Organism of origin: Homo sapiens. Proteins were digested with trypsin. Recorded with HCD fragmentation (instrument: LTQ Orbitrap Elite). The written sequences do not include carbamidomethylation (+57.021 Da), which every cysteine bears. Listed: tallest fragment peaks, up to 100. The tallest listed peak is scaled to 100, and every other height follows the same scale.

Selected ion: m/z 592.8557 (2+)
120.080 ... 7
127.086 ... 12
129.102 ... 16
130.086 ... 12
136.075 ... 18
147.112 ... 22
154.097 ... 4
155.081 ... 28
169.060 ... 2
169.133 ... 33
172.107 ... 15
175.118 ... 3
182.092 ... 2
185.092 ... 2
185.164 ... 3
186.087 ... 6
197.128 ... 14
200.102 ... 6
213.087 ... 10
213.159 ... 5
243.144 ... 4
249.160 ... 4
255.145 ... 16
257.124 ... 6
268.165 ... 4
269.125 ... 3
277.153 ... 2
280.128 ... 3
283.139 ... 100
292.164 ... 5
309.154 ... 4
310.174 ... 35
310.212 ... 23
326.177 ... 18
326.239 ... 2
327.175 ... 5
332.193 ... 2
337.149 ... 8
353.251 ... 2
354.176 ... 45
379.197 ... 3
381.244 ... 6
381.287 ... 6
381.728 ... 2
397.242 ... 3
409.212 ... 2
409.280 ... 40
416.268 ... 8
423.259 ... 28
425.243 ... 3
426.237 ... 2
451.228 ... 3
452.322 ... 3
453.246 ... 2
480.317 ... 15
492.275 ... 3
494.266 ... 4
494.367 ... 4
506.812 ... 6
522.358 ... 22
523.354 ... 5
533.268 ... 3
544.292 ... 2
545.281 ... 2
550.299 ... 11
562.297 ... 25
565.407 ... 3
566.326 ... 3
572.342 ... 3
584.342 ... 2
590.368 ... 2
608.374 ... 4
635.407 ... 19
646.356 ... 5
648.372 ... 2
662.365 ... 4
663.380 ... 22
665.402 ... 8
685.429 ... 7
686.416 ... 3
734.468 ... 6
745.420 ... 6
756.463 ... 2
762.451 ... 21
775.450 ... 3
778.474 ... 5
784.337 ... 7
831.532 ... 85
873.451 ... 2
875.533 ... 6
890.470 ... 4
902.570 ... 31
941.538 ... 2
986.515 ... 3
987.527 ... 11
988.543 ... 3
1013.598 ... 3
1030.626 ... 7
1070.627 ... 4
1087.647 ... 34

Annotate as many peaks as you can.
147.112 y1 +K | 310.174 y2 +Y | 423.259 y3 +I | 635.407 y5 +LV | 831.532 y7 +PV | 416.268 y7^2 | 902.570 y8 +A | 1030.626 y9 +Q | 1087.647 y10 +G | 155.081 b2 +PG | 283.139 b3 +Q | 354.176 b4 +A | 451.228 b5 +P | 550.299 b6 +V | 663.380 b7 +L | 762.451 b8 +V | 875.533 b9 +I | 129.102 y1-H2O | 130.086 y1-NH3 | 292.164 y2-H2O | 1013.598 y9-NH3 | 1070.627 y10-NH3 | 337.149 b4-NH3 | 533.268 b6-NH3 | 646.356 b7-NH3 | 745.420 b8-NH3 | 127.086 a2 | 255.145 a3 | 584.342 precursor-NH3^2 | 169.133 internal PV-CO | 172.107 internal QA-CO | 185.164 internal VL-CO | 186.087 internal GQ | 197.128 internal PV | 200.102 internal QA | 213.159 internal VL | 249.160 internal IY-CO | 257.124 internal GQA | 268.165 internal APV | 277.153 internal IY | 310.212 internal PVL | 409.280 internal PVLV | 685.429 internal PVLVIY | 136.075 Y immonium

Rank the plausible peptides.
PGQAPVLVIYK (very high)

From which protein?
Immunoglobulin lambda variable 3-27 (IGLV3-27, P01718), residues 58 to 68; the same sequence is also encoded elsewhere (other genes: 1).

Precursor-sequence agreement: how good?
The computed m/z is 592.8555; the error is therefore +0.3 ppm.

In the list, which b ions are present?
b2, b3, b4, b5, b6, b7, b8 and b9.

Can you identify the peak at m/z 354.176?
The ion observed at m/z 354.176 is b4. It represents the first 4 residues (PGQA), charge 1+.